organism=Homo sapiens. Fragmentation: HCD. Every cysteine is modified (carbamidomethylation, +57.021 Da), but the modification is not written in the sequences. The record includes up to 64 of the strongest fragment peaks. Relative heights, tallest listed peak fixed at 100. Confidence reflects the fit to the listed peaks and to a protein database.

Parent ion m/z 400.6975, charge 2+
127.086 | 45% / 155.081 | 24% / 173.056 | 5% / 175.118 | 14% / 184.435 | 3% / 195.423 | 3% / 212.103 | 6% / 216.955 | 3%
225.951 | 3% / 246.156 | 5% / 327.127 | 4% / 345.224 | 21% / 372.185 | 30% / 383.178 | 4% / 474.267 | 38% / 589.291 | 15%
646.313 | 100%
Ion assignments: 175.118 [y1 +R], 246.156 [y2 +A], 345.224 [y3 +V], 474.267 [y4 +E], 589.291 [y5 +D], 646.313 [y6 +G], 372.185 [y7++ +P], 155.081 [b2 +GP], 212.103 [b3 +G], 327.127 [b4 +D], 127.086 [a2], 173.056 [GD internal]
Matches:
- GPGDEVAR: confident, 99%
Modified residues: none
Elemental formula: C32H53N11O13
Theoretical neutral mass: 799.3824 Da
Explained intensity: 95%
From protein: Arfaptin-2 (ARFIP2, P53365)
Organism: Homo sapiens